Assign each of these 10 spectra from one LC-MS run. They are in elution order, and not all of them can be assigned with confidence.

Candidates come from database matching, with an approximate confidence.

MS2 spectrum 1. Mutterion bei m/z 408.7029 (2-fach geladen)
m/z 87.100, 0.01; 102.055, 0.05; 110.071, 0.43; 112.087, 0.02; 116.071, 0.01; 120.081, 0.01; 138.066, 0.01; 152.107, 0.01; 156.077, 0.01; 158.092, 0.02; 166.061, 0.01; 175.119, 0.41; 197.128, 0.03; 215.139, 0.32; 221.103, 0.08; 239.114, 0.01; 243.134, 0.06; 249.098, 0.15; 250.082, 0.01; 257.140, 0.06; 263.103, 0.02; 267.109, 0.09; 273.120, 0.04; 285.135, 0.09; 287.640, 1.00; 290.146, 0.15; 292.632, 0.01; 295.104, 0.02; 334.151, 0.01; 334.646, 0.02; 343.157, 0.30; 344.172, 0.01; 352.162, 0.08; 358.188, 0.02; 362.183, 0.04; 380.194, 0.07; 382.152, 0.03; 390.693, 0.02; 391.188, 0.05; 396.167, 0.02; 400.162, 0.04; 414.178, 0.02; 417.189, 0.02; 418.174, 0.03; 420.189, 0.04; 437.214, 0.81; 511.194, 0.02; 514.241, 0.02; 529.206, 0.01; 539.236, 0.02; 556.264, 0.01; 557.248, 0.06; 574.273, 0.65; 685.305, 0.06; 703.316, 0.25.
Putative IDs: unknown

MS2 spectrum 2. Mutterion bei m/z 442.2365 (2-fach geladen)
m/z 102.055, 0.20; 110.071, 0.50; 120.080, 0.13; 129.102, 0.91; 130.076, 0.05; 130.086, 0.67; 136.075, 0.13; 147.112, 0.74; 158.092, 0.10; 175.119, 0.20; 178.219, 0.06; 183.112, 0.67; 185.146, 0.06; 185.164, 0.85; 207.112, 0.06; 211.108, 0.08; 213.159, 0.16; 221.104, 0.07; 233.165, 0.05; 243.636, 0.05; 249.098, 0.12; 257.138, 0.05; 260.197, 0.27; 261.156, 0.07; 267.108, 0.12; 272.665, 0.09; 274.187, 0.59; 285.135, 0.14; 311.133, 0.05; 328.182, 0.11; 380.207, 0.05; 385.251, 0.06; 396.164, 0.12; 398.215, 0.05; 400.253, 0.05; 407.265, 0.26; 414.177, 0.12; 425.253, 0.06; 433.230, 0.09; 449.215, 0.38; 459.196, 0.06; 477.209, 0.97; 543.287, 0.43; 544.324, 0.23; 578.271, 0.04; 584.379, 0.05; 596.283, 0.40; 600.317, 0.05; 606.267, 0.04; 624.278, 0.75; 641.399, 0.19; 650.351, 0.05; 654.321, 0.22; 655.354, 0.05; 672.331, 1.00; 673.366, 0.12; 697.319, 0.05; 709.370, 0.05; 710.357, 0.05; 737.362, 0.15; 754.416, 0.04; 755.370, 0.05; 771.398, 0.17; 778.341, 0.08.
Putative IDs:
1. E[Dehydrated]VEHFLK (65%)
2. EVE[Dehydrated]HFLK (20%)
Too few site-determining ions to place the modification firmly.
Peak identities for the first candidate:
m/z 102.055, 0.20 <immonium E>; 110.071, 0.50 <immonium H>; 120.080, 0.13 <immonium F>; 129.102, 0.91 <y(1)-18>; 130.076, 0.05 <unassigned>; 130.086, 0.67 <y(1)-17>; 136.075, 0.13 <unassigned>; 147.112, 0.74 <y(1)>; 158.092, 0.10 <unassigned>; 175.119, 0.20 <unassigned>; 178.219, 0.06 <unassigned>; 183.112, 0.67 <a(2)>; 185.146, 0.06 <unassigned>; 185.164, 0.85 <unassigned>; 207.112, 0.06 <unassigned>; 211.108, 0.08 <b(2)>; 213.159, 0.16 <unassigned>; 221.104, 0.07 <unassigned>; 233.165, 0.05 <unassigned>; 243.636, 0.05 <unassigned>; 249.098, 0.12 <int EH-18>; 257.138, 0.05 <int HF-28>; 260.197, 0.27 <y(2)>; 261.156, 0.07 <unassigned>; 267.108, 0.12 <int EH>; 272.665, 0.09 <y(4)^2>; 274.187, 0.59 <unassigned>; 285.135, 0.14 <int HF>; 311.133, 0.05 <unassigned>; 328.182, 0.11 <y(5)-18^2>; 380.207, 0.05 <unassigned>; 385.251, 0.06 <unassigned>; 396.164, 0.12 <int EHF-18>; 398.215, 0.05 <unassigned>; 400.253, 0.05 <unassigned>; 407.265, 0.26 <y(3)>; 414.177, 0.12 <int EHF>; 425.253, 0.06 <unassigned>; 433.230, 0.09 <precursor-18^2>; 449.215, 0.38 <a(4)>; 459.196, 0.06 <b(4)-18>; 477.209, 0.97 <b(4)>; 543.287, 0.43 <unassigned>; 544.324, 0.23 <y(4)>; 578.271, 0.04 <unassigned>; 584.379, 0.05 <unassigned>; 596.283, 0.40 <a(5)>; 600.317, 0.05 <unassigned>; 606.267, 0.04 <b(5)-18>; 624.278, 0.75 <b(5)>; 641.399, 0.19 <unassigned>; 650.351, 0.05 <unassigned>; 654.321, 0.22 <unassigned>; 655.354, 0.05 <y(5)-18>; 672.331, 1.00 <unassigned>; 673.366, 0.12 <y(5)>; 697.319, 0.05 <unassigned>; 709.370, 0.05 <a(6)>; 710.357, 0.05 <unassigned>; 737.362, 0.15 <b(6)>; 754.416, 0.04 <unassigned>; 755.370, 0.05 <unassigned>; 771.398, 0.17 <unassigned>; 778.341, 0.08 <unassigned>.

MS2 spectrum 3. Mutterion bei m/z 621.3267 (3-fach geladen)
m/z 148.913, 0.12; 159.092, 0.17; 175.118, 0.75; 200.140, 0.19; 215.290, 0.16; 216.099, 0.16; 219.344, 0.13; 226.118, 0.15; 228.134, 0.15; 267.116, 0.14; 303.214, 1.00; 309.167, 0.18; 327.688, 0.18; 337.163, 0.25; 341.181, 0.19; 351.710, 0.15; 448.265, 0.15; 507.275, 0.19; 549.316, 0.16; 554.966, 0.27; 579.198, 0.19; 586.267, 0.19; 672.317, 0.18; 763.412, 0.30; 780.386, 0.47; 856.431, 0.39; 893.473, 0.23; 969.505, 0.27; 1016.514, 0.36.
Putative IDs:
1. AGAHGLLC[Carbamidomethyl]LLSDHVDKR (99%)
Mods: carbamidomethylation on C8
Taxon: Homo sapiens
Peak identities:
m/z 148.913, 0.12 <unassigned>; 159.092, 0.17 <unassigned>; 175.118, 0.75 <y(1)>; 200.140, 0.19 <unassigned>; 215.290, 0.16 <unassigned>; 216.099, 0.16 <unassigned>; 219.344, 0.13 <unassigned>; 226.118, 0.15 <unassigned>; 228.134, 0.15 <unassigned>; 267.116, 0.14 <unassigned>; 303.214, 1.00 <y(2)>; 309.167, 0.18 <a(4)>; 327.688, 0.18 <y(5)^2>; 337.163, 0.25 <b(4)>; 341.181, 0.19 <unassigned>; 351.710, 0.15 <unassigned>; 448.265, 0.15 <unassigned>; 507.275, 0.19 <b(6)>; 549.316, 0.16 <unassigned>; 554.966, 0.27 <y(14)^3>; 579.198, 0.19 <unassigned>; 586.267, 0.19 <unassigned>; 672.317, 0.18 <unassigned>; 763.412, 0.30 <y(13)^2>; 780.386, 0.47 <b(8)>; 856.431, 0.39 <y(7)>; 893.473, 0.23 <b(9)>; 969.505, 0.27 <y(8)>; 1016.514, 0.36 <unassigned>.

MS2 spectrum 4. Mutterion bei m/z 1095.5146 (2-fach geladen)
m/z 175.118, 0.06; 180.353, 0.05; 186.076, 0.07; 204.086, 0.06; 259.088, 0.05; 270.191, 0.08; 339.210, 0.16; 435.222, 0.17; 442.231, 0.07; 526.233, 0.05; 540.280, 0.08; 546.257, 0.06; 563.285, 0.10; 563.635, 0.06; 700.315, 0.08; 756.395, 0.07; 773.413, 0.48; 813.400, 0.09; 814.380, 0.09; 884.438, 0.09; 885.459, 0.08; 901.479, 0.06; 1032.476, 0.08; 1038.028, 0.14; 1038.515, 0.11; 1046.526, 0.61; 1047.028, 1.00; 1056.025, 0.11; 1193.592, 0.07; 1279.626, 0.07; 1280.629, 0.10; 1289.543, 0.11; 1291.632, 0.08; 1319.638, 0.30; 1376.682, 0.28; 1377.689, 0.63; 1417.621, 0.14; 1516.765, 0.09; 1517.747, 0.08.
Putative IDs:
1. RLS[Phospho]C[Carbamidomethyl]SELSLYQPLQNSSK (55%)
2. RLSC[Carbamidomethyl]SELS[Phospho]LYQPLQNSSK (15%)
3. RLSC[Carbamidomethyl]S[Phospho]ELSLYQPLQNSSK (15%)
Too few site-determining ions to place the modification firmly.
Taxon: Homo sapiens
Peak identities for the first candidate:
m/z 175.118, 0.06 <unassigned>; 180.353, 0.05 <unassigned>; 186.076, 0.07 <unassigned>; 204.086, 0.06 <unassigned>; 259.088, 0.05 <unassigned>; 270.191, 0.08 <b(2)>; 339.210, 0.16 <b(3)-98>; 435.222, 0.17 <y(4)>; 442.231, 0.07 <unassigned>; 526.233, 0.05 <unassigned>; 540.280, 0.08 <int PLQNS>; 546.257, 0.06 <y(5)-17>; 563.285, 0.10 <y(5)>; 563.635, 0.06 <unassigned>; 700.315, 0.08 <b(11)-18^2>; 756.395, 0.07 <y(7)-17>; 773.413, 0.48 <y(7)>; 813.400, 0.09 <unassigned>; 814.380, 0.09 <b(13)^2>; 884.438, 0.09 <y(8)-17>; 885.459, 0.08 <unassigned>; 901.479, 0.06 <y(8)>; 1032.476, 0.08 <unassigned>; 1038.028, 0.14 <unassigned>; 1038.515, 0.11 <unassigned>; 1046.526, 0.61 <precursor-98^2>; 1047.028, 1.00 <precursor-98^2 13C>; 1056.025, 0.11 <unassigned>; 1193.592, 0.07 <unassigned>; 1279.626, 0.07 <unassigned>; 1280.629, 0.10 <unassigned>; 1289.543, 0.11 <b(10)>; 1291.632, 0.08 <unassigned>; 1319.638, 0.30 <b(11)-98>; 1376.682, 0.28 <unassigned>; 1377.689, 0.63 <unassigned>; 1417.621, 0.14 <b(11)>; 1516.765, 0.09 <unassigned>; 1517.747, 0.08 <unassigned>.

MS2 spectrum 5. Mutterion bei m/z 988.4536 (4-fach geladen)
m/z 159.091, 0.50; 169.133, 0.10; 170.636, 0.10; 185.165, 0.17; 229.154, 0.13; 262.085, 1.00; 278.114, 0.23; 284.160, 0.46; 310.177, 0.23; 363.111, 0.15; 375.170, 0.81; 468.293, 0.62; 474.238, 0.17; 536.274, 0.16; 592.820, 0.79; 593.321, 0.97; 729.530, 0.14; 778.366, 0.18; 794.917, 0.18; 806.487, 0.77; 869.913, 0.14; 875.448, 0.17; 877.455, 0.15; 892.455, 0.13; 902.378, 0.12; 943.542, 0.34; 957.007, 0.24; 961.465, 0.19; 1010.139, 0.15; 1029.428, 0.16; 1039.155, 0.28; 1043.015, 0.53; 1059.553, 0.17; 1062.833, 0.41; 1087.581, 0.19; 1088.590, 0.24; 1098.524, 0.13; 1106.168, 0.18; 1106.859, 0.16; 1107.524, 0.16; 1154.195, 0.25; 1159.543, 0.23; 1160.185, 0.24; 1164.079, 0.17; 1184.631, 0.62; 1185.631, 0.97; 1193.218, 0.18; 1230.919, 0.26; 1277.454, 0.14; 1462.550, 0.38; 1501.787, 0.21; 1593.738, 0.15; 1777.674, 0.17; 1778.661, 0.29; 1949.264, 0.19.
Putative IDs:
1. TC[Carbamidomethyl]LVC[Carbamidomethyl]MASFC[Carbamidomethyl]QEHLQ[Deamidated]PHFDSPAFQDHPLQPPVR (50%)
2. TC[Carbamidomethyl]LVC[Carbamidomethyl]MASFC[Carbamidomethyl]QEHLQPHFDSPAFQDHPLQPPVR with an M+1 precursor (35%)
Deamidation and a 13C precursor both add about 1 Da.
Taxon: Homo sapiens
Peak identities for the first candidate:
m/z 159.091, 0.50 <unassigned>; 169.133, 0.10 <unassigned>; 170.636, 0.10 <unassigned>; 185.165, 0.17 <unassigned>; 229.154, 0.13 <unassigned>; 262.085, 1.00 <b(2)>; 278.114, 0.23 <unassigned>; 284.160, 0.46 <unassigned>; 310.177, 0.23 <unassigned>; 363.111, 0.15 <unassigned>; 375.170, 0.81 <b(3)>; 468.293, 0.62 <y(4)>; 474.238, 0.17 <b(4)>; 536.274, 0.16 <unassigned>; 592.820, 0.79 <unassigned>; 593.321, 0.97 <unassigned>; 729.530, 0.14 <unassigned>; 778.366, 0.18 <unassigned>; 794.917, 0.18 <y(14)^2>; 806.487, 0.77 <y(7)>; 869.913, 0.14 <unassigned>; 875.448, 0.17 <unassigned>; 877.455, 0.15 <unassigned>; 892.455, 0.13 <unassigned>; 902.378, 0.12 <unassigned>; 943.542, 0.34 <y(8)>; 957.007, 0.24 <unassigned>; 961.465, 0.19 <unassigned>; 1010.139, 0.15 <y(25)^3>; 1029.428, 0.16 <unassigned>; 1039.155, 0.28 <y(26)^3>; 1043.015, 0.53 <y(18)^2>; 1059.553, 0.17 <unassigned>; 1062.833, 0.41 <y(27)^3>; 1087.581, 0.19 <unassigned>; 1088.590, 0.24 <unassigned>; 1098.524, 0.13 <y(19)-18^2>; 1106.168, 0.18 <unassigned>; 1106.859, 0.16 <unassigned>; 1107.524, 0.16 <y(19)^2>; 1154.195, 0.25 <unassigned>; 1159.543, 0.23 <unassigned>; 1160.185, 0.24 <unassigned>; 1164.079, 0.17 <y(20)^2>; 1184.631, 0.62 <unassigned>; 1185.631, 0.97 <unassigned>; 1193.218, 0.18 <unassigned>; 1230.919, 0.26 <unassigned>; 1277.454, 0.14 <unassigned>; 1462.550, 0.38 <unassigned>; 1501.787, 0.21 <y(13)>; 1593.738, 0.15 <y(27)^2>; 1777.674, 0.17 <unassigned>; 1778.661, 0.29 <unassigned>; 1949.264, 0.19 <unassigned>.

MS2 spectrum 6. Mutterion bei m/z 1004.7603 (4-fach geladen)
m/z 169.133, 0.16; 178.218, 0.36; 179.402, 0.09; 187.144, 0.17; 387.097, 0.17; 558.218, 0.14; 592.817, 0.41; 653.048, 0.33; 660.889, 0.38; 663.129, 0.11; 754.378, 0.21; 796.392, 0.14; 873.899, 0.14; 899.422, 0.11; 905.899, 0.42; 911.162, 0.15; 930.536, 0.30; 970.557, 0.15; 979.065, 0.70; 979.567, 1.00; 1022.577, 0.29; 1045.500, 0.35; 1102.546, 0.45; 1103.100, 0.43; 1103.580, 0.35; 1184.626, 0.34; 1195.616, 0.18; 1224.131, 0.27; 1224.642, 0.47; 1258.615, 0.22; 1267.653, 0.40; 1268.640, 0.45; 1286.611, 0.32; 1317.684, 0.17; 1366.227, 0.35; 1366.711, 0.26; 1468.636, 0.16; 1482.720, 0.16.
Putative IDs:
1. RGPLSQN[Deamidated]GSFGPSPVSGGEC[Carbamidomethyl]SPPLTVEPPVRPLSATLNR (85%)
Mods: deamidation on N7 and carbamidomethylation on C20
Taxon: Homo sapiens
Peak identities:
m/z 169.133, 0.16 <unassigned>; 178.218, 0.36 <unassigned>; 179.402, 0.09 <unassigned>; 187.144, 0.17 <unassigned>; 387.097, 0.17 <unassigned>; 558.218, 0.14 <unassigned>; 592.817, 0.41 <unassigned>; 653.048, 0.33 <y(18)^3>; 660.889, 0.38 <y(12)^2>; 663.129, 0.11 <unassigned>; 754.378, 0.21 <b(7)>; 796.392, 0.14 <unassigned>; 873.899, 0.14 <unassigned>; 899.422, 0.11 <unassigned>; 905.899, 0.42 <unassigned>; 911.162, 0.15 <unassigned>; 930.536, 0.30 <y(17)^2>; 970.557, 0.15 <y(18)-17^2>; 979.065, 0.70 <y(18)^2>; 979.567, 1.00 <y(18)^2 13C>; 1022.577, 0.29 <y(19)^2>; 1045.500, 0.35 <b(10)>; 1102.546, 0.45 <unassigned>; 1103.100, 0.43 <unassigned>; 1103.580, 0.35 <unassigned>; 1184.626, 0.34 <unassigned>; 1195.616, 0.18 <y(22)^2>; 1224.131, 0.27 <y(23)^2>; 1224.642, 0.47 <y(23)^2 13C>; 1258.615, 0.22 <a(13)>; 1267.653, 0.40 <y(24)^2>; 1268.640, 0.45 <unassigned>; 1286.611, 0.32 <b(13)>; 1317.684, 0.17 <unassigned>; 1366.227, 0.35 <unassigned>; 1366.711, 0.26 <unassigned>; 1468.636, 0.16 <unassigned>; 1482.720, 0.16 <b(15)>.

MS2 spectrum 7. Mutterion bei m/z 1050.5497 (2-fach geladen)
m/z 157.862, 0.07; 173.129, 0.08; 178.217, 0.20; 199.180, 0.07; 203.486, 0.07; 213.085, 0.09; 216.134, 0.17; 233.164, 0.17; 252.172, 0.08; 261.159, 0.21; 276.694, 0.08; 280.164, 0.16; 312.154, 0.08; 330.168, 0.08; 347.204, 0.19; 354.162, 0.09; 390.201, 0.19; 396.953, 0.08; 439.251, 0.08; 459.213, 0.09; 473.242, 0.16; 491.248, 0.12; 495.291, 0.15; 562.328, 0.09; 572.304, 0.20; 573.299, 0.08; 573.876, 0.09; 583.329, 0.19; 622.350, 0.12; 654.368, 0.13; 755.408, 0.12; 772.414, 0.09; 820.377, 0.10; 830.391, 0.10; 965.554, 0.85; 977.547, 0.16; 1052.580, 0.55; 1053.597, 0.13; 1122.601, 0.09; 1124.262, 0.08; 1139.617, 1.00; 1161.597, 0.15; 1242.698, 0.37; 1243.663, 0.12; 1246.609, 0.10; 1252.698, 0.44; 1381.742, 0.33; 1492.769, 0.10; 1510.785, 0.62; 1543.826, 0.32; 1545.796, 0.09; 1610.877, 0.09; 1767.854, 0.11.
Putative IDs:
1. LFETVEELSSPLTAHVTGR[Methyl] (85%)
Mods: methylation on R19
Taxon: Homo sapiens
Peak identities:
m/z 157.862, 0.07 <unassigned>; 173.129, 0.08 <unassigned>; 178.217, 0.20 <unassigned>; 199.180, 0.07 <unassigned>; 203.486, 0.07 <unassigned>; 213.085, 0.09 <unassigned>; 216.134, 0.17 <unassigned>; 233.164, 0.17 <a(2)>; 252.172, 0.08 <unassigned>; 261.159, 0.21 <b(2)>; 276.694, 0.08 <unassigned>; 280.164, 0.16 <unassigned>; 312.154, 0.08 <unassigned>; 330.168, 0.08 <unassigned>; 347.204, 0.19 <y(3)>; 354.162, 0.09 <unassigned>; 390.201, 0.19 <b(3)>; 396.953, 0.08 <unassigned>; 439.251, 0.08 <unassigned>; 459.213, 0.09 <unassigned>; 473.242, 0.16 <b(4)-18>; 491.248, 0.12 <b(4)>; 495.291, 0.15 <unassigned>; 562.328, 0.09 <unassigned>; 572.304, 0.20 <b(5)-18>; 573.299, 0.08 <unassigned>; 573.876, 0.09 <unassigned>; 583.329, 0.19 <y(5)>; 622.350, 0.12 <unassigned>; 654.368, 0.13 <y(6)>; 755.408, 0.12 <y(7)>; 772.414, 0.09 <unassigned>; 820.377, 0.10 <unassigned>; 830.391, 0.10 <b(7)-18>; 965.554, 0.85 <y(9)>; 977.547, 0.16 <unassigned>; 1052.580, 0.55 <y(10)>; 1053.597, 0.13 <unassigned>; 1122.601, 0.09 <y(11)-17>; 1124.262, 0.08 <unassigned>; 1139.617, 1.00 <y(11)>; 1161.597, 0.15 <unassigned>; 1242.698, 0.37 <unassigned>; 1243.663, 0.12 <unassigned>; 1246.609, 0.10 <unassigned>; 1252.698, 0.44 <y(12)>; 1381.742, 0.33 <y(13)>; 1492.769, 0.10 <y(14)-18>; 1510.785, 0.62 <y(14)>; 1543.826, 0.32 <unassigned>; 1545.796, 0.09 <unassigned>; 1610.877, 0.09 <unassigned>; 1767.854, 0.11 <unassigned>.

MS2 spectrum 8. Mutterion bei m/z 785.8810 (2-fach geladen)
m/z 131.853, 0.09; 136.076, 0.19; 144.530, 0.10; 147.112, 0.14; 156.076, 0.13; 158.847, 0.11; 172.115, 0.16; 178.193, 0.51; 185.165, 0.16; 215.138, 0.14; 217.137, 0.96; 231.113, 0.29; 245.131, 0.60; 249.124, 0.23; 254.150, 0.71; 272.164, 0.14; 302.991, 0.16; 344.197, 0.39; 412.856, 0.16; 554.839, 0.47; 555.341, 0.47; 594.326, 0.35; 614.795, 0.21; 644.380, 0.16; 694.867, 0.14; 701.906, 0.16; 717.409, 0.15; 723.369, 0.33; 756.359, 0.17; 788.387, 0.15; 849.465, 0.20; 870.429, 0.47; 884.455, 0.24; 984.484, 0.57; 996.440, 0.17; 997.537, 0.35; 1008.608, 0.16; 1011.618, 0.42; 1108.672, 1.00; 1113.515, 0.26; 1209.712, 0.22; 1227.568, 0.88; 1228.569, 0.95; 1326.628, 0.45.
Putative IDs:
1. MLVNENFEE[Methyl]YLR (65%)
2. MLVNENFEEYLR[Methyl] (20%)
Too few site-determining ions to place the modification firmly.
Taxon: Homo sapiens
Peak identities for the first candidate:
m/z 131.853, 0.09 <unassigned>; 136.076, 0.19 <immonium Y>; 144.530, 0.10 <unassigned>; 147.112, 0.14 <unassigned>; 156.076, 0.13 <unassigned>; 158.847, 0.11 <unassigned>; 172.115, 0.16 <unassigned>; 178.193, 0.51 <unassigned>; 185.165, 0.16 <unassigned>; 215.138, 0.14 <unassigned>; 217.137, 0.96 <a(2)>; 231.113, 0.29 <unassigned>; 245.131, 0.60 <b(2)>; 249.124, 0.23 <unassigned>; 254.150, 0.71 <unassigned>; 272.164, 0.14 <unassigned>; 302.991, 0.16 <unassigned>; 344.197, 0.39 <b(3)>; 412.856, 0.16 <unassigned>; 554.839, 0.47 <unassigned>; 555.341, 0.47 <unassigned>; 594.326, 0.35 <y(4)>; 614.795, 0.21 <unassigned>; 644.380, 0.16 <unassigned>; 694.867, 0.14 <unassigned>; 701.906, 0.16 <unassigned>; 717.409, 0.15 <unassigned>; 723.369, 0.33 <y(5)>; 756.359, 0.17 <unassigned>; 788.387, 0.15 <unassigned>; 849.465, 0.20 <unassigned>; 870.429, 0.47 <y(6)>; 884.455, 0.24 <unassigned>; 984.484, 0.57 <y(7)>; 996.440, 0.17 <unassigned>; 997.537, 0.35 <unassigned>; 1008.608, 0.16 <unassigned>; 1011.618, 0.42 <unassigned>; 1108.672, 1.00 <unassigned>; 1113.515, 0.26 <y(8)>; 1209.712, 0.22 <unassigned>; 1227.568, 0.88 <y(9)>; 1228.569, 0.95 <y(9) 13C>; 1326.628, 0.45 <y(10)>.

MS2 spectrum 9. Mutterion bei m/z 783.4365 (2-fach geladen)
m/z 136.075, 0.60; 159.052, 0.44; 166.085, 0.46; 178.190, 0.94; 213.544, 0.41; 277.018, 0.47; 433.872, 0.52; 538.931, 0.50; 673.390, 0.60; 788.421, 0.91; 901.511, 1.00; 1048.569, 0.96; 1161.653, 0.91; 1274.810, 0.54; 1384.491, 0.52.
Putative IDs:
1. IYQLFLN[Deamidated]GNLLTR (90%)
Mods: deamidation on N7
Taxon: Homo sapiens
Peak identities:
m/z 136.075, 0.60 <immonium Y>; 159.052, 0.44 <unassigned>; 166.085, 0.46 <unassigned>; 178.190, 0.94 <unassigned>; 213.544, 0.41 <unassigned>; 277.018, 0.47 <unassigned>; 433.872, 0.52 <unassigned>; 538.931, 0.50 <unassigned>; 673.390, 0.60 <y(6)>; 788.421, 0.91 <y(7)>; 901.511, 1.00 <y(8)>; 1048.569, 0.96 <y(9)>; 1161.653, 0.91 <y(10)>; 1274.810, 0.54 <unassigned>; 1384.491, 0.52 <unassigned>.

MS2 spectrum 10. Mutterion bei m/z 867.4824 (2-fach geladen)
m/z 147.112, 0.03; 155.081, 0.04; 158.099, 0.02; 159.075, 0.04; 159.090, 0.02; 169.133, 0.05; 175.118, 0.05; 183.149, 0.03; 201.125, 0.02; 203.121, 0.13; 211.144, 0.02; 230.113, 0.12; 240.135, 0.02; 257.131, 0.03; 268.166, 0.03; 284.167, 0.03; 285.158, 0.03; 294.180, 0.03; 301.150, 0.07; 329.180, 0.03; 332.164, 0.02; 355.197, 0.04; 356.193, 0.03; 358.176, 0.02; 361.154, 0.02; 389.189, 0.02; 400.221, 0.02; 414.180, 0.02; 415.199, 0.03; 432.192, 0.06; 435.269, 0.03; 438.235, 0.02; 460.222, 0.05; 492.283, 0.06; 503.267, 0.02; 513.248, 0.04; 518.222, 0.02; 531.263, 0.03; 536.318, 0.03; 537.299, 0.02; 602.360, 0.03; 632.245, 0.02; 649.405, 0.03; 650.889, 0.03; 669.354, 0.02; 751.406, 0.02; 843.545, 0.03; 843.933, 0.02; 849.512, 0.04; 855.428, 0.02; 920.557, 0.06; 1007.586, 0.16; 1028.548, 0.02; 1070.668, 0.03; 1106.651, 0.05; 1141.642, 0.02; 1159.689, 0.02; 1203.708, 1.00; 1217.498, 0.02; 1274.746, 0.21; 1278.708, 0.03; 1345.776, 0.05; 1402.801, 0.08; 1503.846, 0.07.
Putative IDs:
1. MVTGAAPVSATVLTFLR (99%)
Mods: none
Taxon: Homo sapiens
Peak identities:
m/z 147.112, 0.03 <unassigned>; 155.081, 0.04 <unassigned>; 158.099, 0.02 <unassigned>; 159.075, 0.04 <int TG>; 159.090, 0.02 <unassigned>; 169.133, 0.05 <unassigned>; 175.118, 0.05 <y(1)>; 183.149, 0.03 <unassigned>; 201.125, 0.02 <int VT>; 203.121, 0.13 <a(2)>; 211.144, 0.02 <unassigned>; 230.113, 0.12 <int TGA>; 240.135, 0.02 <int AAP>; 257.131, 0.03 <unassigned>; 268.166, 0.03 <int APV>; 284.167, 0.03 <unassigned>; 285.158, 0.03 <unassigned>; 294.180, 0.03 <unassigned>; 301.150, 0.07 <int TGAA>; 329.180, 0.03 <int VTGA>; 332.164, 0.02 <b(3)>; 355.197, 0.04 <int APVS>; 356.193, 0.03 <unassigned>; 358.176, 0.02 <unassigned>; 361.154, 0.02 <unassigned>; 389.189, 0.02 <b(4)>; 400.221, 0.02 <unassigned>; 414.180, 0.02 <unassigned>; 415.199, 0.03 <unassigned>; 432.192, 0.06 <unassigned>; 435.269, 0.03 <y(3)>; 438.235, 0.02 <unassigned>; 460.222, 0.05 <b(5)>; 492.283, 0.06 <unassigned>; 503.267, 0.02 <a(6)>; 513.248, 0.04 <b(6)-18>; 518.222, 0.02 <unassigned>; 531.263, 0.03 <b(6)>; 536.318, 0.03 <y(4)>; 537.299, 0.02 <unassigned>; 602.360, 0.03 <y(11)^2>; 632.245, 0.02 <unassigned>; 649.405, 0.03 <y(5)>; 650.889, 0.03 <unassigned>; 669.354, 0.02 <unassigned>; 751.406, 0.02 <unassigned>; 843.545, 0.03 <unassigned>; 843.933, 0.02 <unassigned>; 849.512, 0.04 <y(7)>; 855.428, 0.02 <unassigned>; 920.557, 0.06 <y(8)>; 1007.586, 0.16 <y(9)>; 1028.548, 0.02 <unassigned>; 1070.668, 0.03 <unassigned>; 1106.651, 0.05 <y(10)>; 1141.642, 0.02 <unassigned>; 1159.689, 0.02 <unassigned>; 1203.708, 1.00 <y(11)>; 1217.498, 0.02 <unassigned>; 1274.746, 0.21 <y(12)>; 1278.708, 0.03 <unassigned>; 1345.776, 0.05 <y(13)>; 1402.801, 0.08 <y(14)>; 1503.846, 0.07 <y(15)>.

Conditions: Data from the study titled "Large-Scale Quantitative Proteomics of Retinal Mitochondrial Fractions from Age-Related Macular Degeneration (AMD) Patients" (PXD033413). Organism of origin: Homo sapiens. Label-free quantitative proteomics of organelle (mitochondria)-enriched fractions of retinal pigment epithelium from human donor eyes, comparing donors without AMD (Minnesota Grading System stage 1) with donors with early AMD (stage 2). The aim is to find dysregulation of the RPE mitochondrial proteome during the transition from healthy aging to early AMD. Protease: trypsin. Measurements were performed with Orbitrap Fusion Lumos as the instrument.